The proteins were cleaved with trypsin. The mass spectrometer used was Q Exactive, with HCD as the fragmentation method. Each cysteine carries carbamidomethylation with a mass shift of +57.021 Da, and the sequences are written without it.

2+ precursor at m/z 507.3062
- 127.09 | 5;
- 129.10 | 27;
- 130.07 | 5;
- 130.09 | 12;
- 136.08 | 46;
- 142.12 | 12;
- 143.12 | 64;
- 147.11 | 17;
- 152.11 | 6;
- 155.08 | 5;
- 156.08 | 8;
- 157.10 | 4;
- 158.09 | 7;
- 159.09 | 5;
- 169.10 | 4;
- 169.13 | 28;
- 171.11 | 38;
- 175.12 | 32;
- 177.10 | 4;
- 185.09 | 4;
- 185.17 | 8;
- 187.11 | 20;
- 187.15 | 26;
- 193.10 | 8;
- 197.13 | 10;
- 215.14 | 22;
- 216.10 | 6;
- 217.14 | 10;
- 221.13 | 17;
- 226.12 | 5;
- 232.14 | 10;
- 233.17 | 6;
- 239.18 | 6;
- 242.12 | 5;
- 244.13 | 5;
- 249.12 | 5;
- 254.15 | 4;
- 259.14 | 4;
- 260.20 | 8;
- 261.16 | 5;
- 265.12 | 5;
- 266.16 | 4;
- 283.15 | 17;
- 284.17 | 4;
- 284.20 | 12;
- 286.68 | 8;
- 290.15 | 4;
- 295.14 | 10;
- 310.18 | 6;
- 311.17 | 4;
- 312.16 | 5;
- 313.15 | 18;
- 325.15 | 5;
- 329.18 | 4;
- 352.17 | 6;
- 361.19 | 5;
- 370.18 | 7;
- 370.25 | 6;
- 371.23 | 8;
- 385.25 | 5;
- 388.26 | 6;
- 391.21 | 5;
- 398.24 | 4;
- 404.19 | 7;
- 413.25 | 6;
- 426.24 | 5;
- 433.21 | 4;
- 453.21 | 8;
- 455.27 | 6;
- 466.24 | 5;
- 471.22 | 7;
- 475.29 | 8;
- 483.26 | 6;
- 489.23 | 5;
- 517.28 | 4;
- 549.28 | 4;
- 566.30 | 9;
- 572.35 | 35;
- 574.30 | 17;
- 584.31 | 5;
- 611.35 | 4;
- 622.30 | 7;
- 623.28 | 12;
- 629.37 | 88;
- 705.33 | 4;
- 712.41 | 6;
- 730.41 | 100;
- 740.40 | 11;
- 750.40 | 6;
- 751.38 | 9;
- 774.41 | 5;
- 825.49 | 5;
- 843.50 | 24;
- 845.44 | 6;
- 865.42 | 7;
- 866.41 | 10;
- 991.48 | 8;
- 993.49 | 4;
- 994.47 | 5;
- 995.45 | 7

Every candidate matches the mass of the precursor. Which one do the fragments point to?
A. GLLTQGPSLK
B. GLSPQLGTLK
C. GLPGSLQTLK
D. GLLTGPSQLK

Candidate D: GLLTGPSQLK. b and y ions matched: 8 for A, 5 for B, 4 for C and 12 for D.

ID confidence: 99%
Labelled peaks:
- y7, 730.41
- y6, 629.37
- a2, 143.12
- b2, 171.11
- y5, 572.35
- y1-H2O, 129.10
- y8, 843.50
- int(PSQ), 313.15
- y1, 147.11
- y1-NH3, 130.09
- b3, 284.20
- int(PSQ-H2O), 295.14
- y4, 475.29
- y5 2+, 286.68
- y3-NH3, 371.23
- y2, 260.20
- int(GPSQ), 370.18
- y3, 388.26
- y3-H2O, 370.25
- y8-H2O 2+, 413.25
- y8-H2O, 825.49
- int(GPS), 242.12
- b4, 385.25
- int(SQL-H2O), 311.17
- int(SQL), 329.18
- y6-H2O, 611.35